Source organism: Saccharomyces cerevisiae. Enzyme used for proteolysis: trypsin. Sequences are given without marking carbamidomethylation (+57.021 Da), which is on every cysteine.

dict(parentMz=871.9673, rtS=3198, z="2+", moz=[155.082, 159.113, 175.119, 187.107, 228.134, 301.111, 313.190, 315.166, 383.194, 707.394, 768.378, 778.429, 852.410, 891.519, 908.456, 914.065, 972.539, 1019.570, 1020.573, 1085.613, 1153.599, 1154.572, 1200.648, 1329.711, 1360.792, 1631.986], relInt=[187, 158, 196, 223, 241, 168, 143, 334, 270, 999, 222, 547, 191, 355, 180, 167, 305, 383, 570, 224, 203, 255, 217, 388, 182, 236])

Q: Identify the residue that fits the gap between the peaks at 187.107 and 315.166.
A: The gap equals 128.059 and corresponds to glutamine (Q), which has a residue mass of 128.059.

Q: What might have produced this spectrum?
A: SVQVEDIIQTINEVR, 99%

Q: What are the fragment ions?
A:
mz,ion
175.119,y1
972.539,y8
1085.613,y9
1200.648,y10
1329.711,y11
187.107,b2
315.166,b3
159.113,a2